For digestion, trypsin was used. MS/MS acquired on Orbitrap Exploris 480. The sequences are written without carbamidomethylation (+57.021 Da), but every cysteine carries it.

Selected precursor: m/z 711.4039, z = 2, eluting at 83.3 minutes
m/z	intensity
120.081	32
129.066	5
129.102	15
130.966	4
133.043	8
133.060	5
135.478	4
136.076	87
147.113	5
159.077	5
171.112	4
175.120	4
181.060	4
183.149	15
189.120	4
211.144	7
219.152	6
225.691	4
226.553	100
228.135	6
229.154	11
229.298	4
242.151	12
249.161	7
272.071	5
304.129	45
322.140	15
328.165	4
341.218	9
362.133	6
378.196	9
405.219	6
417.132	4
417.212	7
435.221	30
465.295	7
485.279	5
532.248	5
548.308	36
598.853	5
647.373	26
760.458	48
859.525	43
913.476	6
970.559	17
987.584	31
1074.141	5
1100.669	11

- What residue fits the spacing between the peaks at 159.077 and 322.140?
  Measured gap 163.063 versus residue mass 163.063: a match to tyrosine (Y).

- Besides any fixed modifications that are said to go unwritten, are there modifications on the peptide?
  No, nothing to report.

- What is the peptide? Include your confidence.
  GTYLQVLVLGGSSK, probability 0.99

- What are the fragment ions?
  136.076,Imm-Y
760.458,y8
304.129,b3-H2O
859.525,y9
548.308,y6
987.584,b9
435.221,b4
647.373,y7
970.559,b9-NH3
129.102,y1-H2O
322.140,b3
242.151,int. LQ
1100.669,y11
378.196,y4
341.218,int. LQV
417.212,b4-H2O
228.135,int. QV
147.113,y1
159.077,b2
171.112,int. LG

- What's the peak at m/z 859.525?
  What appears at m/z 859.525 is y9, namely the last 9 residues (VLVLGGSSK), charge 1+.

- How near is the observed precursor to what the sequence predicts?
  Computed m/z 711.4036, giving +0.5 ppm error.

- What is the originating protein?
  Bifunctional NAD(P)H-hydrate repair enzyme (nnrE, A0AAE5XAK4), residues 245 to 258.

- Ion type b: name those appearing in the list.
  b2, b3, b4 and b9.